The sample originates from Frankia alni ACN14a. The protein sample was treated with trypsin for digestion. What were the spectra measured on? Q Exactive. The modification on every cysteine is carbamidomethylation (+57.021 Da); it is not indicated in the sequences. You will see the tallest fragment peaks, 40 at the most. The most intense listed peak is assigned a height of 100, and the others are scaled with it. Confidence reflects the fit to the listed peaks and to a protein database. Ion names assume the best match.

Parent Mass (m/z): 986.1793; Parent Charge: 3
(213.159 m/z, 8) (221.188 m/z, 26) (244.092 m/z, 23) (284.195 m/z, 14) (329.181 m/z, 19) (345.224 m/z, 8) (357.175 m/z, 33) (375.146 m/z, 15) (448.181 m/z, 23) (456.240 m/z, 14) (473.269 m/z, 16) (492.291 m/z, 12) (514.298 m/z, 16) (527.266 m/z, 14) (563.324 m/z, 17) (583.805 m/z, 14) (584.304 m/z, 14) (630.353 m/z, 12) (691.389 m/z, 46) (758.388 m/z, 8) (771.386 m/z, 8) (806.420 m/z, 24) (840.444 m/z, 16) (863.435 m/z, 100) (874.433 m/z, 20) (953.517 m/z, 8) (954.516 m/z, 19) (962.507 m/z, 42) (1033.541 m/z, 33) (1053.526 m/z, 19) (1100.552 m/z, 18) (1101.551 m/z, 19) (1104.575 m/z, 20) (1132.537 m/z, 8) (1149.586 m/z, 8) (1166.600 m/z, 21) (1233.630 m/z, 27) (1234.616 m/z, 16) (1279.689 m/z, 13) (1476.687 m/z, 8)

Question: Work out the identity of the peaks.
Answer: {"y3": 345.22, "y4": 492.29, "y5": 563.32, "y7": 691.39, "y8": 806.42, "y9": 863.44, "y10": 962.51, "y11": 1033.54, "y12": 1104.58, "y13": 1233.63, "b3": 244.09, "b4": 357.18, "b5": 456.24, "b9": 840.44, "b10": 953.52, "a4": 329.18, "int. IV": 213.16, "int. GII": 284.20}

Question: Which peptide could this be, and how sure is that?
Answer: DAGIVDVGIIVGETAAEIEAAVGDGAAFGIR [0.99]

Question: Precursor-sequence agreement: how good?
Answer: The theoretical value, m/z 986.1803, yields a relative error of -1.0 ppm.

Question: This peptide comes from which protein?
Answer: Glucose-1-phosphate thymidylyltransferase (dTDP-glucose synthase) (dTDP-glucose pyrophosphorylase) (Sugar-nucleotidylation enzyme) (FRAAL1228, Q0RRD1), residues 65 to 95.